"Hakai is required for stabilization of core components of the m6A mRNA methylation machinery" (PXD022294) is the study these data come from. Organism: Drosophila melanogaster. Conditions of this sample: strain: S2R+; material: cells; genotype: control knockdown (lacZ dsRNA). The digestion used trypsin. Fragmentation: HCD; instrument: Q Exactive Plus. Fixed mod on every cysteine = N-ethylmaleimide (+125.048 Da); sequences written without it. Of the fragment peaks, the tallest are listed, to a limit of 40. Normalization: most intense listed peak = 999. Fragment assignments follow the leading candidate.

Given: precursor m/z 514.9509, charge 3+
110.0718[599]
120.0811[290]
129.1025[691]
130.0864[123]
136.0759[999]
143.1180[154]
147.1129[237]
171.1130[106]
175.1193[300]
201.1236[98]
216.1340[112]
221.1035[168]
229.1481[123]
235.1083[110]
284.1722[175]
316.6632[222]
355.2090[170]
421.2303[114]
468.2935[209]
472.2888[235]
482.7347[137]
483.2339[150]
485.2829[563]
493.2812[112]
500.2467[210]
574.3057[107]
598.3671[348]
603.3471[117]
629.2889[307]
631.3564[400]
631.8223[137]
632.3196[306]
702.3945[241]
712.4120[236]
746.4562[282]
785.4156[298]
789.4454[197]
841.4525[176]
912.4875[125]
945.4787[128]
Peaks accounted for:
147.11 → y1 +K
284.17 → y2 +H
355.21 → y3 +A
468.29 → y4 +L
631.36 → y5 +Y
702.39 → y6 +A
945.48 → y8 +NE
485.28 → b4
598.37 → b5 +L
712.41 → b6 +N
841.45 → b7 +E
421.23 → b7(2+)
912.49 → b8 +A
129.10 → y1-18
130.09 → y1-17
201.12 → internal SI
235.11 → internal AY
110.07 → imm(H)
136.08 → imm(Y)
Shortlist:
1. RQSILNEAYLAHK, 0.99
Formula: C68H111N21O20
Precursor error: -0.4 ppm
Explained intensity: 59%
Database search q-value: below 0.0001
From protein: Karst, isoform E (kst, A8JNJ6)
Residues: 2610-2622
Order not shown by the fragments: R1-I4